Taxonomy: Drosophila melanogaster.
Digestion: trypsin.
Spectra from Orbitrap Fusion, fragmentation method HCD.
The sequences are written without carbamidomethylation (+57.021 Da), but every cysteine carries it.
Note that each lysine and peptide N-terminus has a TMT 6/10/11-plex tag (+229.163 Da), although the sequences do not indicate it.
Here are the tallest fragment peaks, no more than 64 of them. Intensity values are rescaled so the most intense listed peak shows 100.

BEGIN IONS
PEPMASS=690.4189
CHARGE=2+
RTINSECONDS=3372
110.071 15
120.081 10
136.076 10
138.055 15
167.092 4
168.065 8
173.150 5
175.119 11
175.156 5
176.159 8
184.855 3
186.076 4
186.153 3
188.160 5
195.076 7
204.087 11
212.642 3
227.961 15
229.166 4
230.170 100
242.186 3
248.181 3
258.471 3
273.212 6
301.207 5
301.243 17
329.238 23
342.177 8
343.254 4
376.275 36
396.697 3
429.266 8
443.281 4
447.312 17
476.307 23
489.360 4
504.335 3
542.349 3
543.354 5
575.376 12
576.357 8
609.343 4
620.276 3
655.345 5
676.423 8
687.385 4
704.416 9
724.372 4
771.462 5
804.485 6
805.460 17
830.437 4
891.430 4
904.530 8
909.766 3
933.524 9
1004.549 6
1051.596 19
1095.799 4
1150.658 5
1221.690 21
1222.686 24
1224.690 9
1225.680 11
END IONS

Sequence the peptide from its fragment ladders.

Precursor record: m/z 690.4189 | charge 2+ | neutral mass 1378.823 Da.

y-ion series, C-terminus onward, starting at 19.018 (water plus a proton):
y1 376.275: +357.257 = K(+229.16)
y2 447.312: +71.037 = A
y3 576.357: +129.045 = E
y4 704.416: +128.059 = Q
y5 805.460: +101.044 = T
y6 904.530: +99.070 = V
y7 1051.596: +147.066 = F
The gap from the last y ion to the whole peptide (MH+) is 328.23, which corresponds to V with the terminal +229.16

b series, read from the N-terminus, starting from a proton (1.007):
b1 329.238: +328.231 = V with the terminal +229.16
b2 476.307: +147.069 = F
b3 575.376: +99.069 = V
b4 676.423: +101.047 = T
b5 804.485: +128.062 = Q
b6 933.524: +129.039 = E
How far from the last b ion to MH+ minus water? 428.30 = possibly A + K(+229.16)

The peptide VFVTQEAK is the match, with a theoretical mass of 1378.823 Da.

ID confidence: near certain
Peak annotations: 120.081: imm F | 230.170: intact tag | 301.243: a1 | 329.238: b1 | 376.275: y1 | 447.312: y2 | 476.307: b2 | 575.376: b3 | 576.357: y3 | 676.423: b4 | 687.385: y4-NH3 | 704.416: y4 | 804.485: b5 | 805.460: y5 | 904.530: y6 | 933.524: b6 | 1051.596: y7